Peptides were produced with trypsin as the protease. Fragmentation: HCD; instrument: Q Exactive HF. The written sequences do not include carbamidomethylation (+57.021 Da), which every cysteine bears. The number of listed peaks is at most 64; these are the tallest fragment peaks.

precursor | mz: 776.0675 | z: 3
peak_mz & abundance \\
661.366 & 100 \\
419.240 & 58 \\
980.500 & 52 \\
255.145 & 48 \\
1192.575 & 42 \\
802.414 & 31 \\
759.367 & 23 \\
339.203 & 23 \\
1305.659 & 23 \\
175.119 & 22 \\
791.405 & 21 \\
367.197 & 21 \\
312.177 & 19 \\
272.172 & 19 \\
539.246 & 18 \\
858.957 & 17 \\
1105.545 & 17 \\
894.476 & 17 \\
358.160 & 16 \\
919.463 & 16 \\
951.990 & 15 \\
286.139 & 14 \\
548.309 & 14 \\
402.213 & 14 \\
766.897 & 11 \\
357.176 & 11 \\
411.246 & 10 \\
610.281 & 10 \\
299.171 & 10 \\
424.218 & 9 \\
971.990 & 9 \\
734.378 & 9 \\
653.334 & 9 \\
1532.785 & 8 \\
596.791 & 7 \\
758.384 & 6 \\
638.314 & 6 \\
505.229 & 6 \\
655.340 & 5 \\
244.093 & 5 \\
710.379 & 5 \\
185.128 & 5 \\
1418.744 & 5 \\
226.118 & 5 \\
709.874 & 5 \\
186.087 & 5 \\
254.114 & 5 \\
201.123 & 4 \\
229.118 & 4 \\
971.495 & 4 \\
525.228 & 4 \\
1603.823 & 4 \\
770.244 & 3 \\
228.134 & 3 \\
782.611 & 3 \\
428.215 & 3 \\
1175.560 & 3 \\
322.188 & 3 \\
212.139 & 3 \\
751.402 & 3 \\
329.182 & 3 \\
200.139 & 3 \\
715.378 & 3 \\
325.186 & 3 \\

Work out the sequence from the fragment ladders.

For precursor m/z 776.0675 and charge 3+: neutral mass 2325.181 Da.

y ladder, starting at 19.018 for water plus a proton, read from the C-terminus:
y1 175.119: +156.101 = R
y2 312.177: +137.058 = H
y3 411.246: +99.069 = V
y4 548.309: +137.063 = H
y5 734.378: +186.069 = W
y6 791.405: +57.027 = G
y7 919.463: +128.058 = Q
y8 1105.545: +186.082 = W
y9 1192.575: +87.030 = S
y10 1305.659: +113.084 = L/I
y11 1418.744: +113.085 = L/I
y12 1532.785: +114.041 = N
y13 1603.823: +71.038 = A
Between the last y ion and the whole peptide (MH+): 722.36 = an unassigned stretch

The b ladder begins at 1.007 (a proton) and is read from the N-terminus:
b(n) 254.114: +253.107 = an unassigned stretch
b(n) 367.197: +113.083 = L/I
b(n) 424.218: +57.021 = G
b(n) 539.246: +115.028 = D
b(n) 610.281: +71.035 = A

Between the cleavages of b 610.281 and y 1603.823, by the precursor mass: 113.09 = L/I

That gives [253.107]LGDALANLLSWQGWHVHR; these steps do not settle the rest. Any L could be I.

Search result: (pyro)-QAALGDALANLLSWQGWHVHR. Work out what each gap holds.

(pyro)-QAA weighs 253.106, for the gap of 253.107.
Its calculated mass is 2325.177 Da, and the precursor gives 2325.181.

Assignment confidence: very high
Ion assignments: 175.119 y1; 185.128 internal AL; 186.087 internal AN; 200.139 internal NL-CO; 201.123 internal LS; 226.118 a3; 228.134 internal NL; 244.093 internal GDA; 254.114 b3; 286.139 internal LGD; 299.171 internal LAN; 312.177 y2; 339.203 a4; 357.176 internal ALGD; 367.197 b4; 411.246 y3; 424.218 b5; 539.246 b6; 548.309 y4; 596.791 y9++; 610.281 b7; 653.334 y10++; 709.874 y11++; 710.379 y11++ M+1; 715.378 y19+++; 734.378 y5; 758.384 y12-NH3++; 766.897 y12++; 791.405 y6; 802.414 y13++; 858.957 y14++; 894.476 y15++; 919.463 y7; 951.990 y16++; 971.495 y17-H2O++; 971.990 y17-NH3++; 980.500 y17++; 1105.545 y8; 1192.575 y9; 1305.659 y10; 1418.744 y11; 1532.785 y12; 1603.823 y13